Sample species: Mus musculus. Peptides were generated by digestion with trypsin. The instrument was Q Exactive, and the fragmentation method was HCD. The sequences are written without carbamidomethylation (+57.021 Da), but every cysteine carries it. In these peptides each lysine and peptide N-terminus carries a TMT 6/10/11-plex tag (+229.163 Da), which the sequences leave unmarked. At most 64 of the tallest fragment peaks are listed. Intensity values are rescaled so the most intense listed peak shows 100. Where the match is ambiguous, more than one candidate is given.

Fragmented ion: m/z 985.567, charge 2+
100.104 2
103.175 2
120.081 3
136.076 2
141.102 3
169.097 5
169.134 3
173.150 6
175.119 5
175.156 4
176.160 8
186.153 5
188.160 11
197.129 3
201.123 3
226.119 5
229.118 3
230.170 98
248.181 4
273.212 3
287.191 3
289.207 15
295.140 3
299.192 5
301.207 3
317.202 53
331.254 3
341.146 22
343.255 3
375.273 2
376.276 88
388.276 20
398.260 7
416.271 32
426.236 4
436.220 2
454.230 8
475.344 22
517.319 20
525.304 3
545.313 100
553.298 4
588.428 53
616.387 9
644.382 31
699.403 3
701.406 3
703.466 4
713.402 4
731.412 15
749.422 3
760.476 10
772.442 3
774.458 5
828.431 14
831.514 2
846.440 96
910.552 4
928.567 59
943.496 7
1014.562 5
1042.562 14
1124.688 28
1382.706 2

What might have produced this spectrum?
1) SVEVSDPVPAGDLVK | high, 99%

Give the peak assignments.
141.102 -> PA-28 internal, 169.097 -> PA internal, 169.134 -> PV-28 internal, 197.129 -> PV internal, 201.123 -> VE-28 internal, 226.119 -> PAG internal, 229.118 -> VE internal, 230.170 -> intact tag, 289.207 -> a1, 317.202 -> b1, 341.146 -> PAGD internal, 376.276 -> y1, 388.276 -> a2, 398.260 -> b2-18, 416.271 -> b2, 454.230 -> PAGDL internal, 475.344 -> y2, 517.319 -> a3, 545.313 -> b3, 553.298 -> PAGDLV internal, 588.428 -> y3, 616.387 -> a4, 644.382 -> b4, 731.412 -> b5, 760.476 -> y5, 828.431 -> b6-18, 831.514 -> y6, 846.440 -> b6, 910.552 -> y7-18, 928.567 -> y7, 943.496 -> b7, 1014.562 -> a8, 1042.562 -> b8, 1124.688 -> y9, 1382.706 -> b12

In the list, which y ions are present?
y1, y2, y3, y5, y6, y7 and y9.

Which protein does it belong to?
Protein-glutamine gamma-glutamyltransferase 2 (Tgm2, P21981), residues 634 to 648.

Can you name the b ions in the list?
b1, b2, b3, b4, b5, b6, b7, b8 and b12.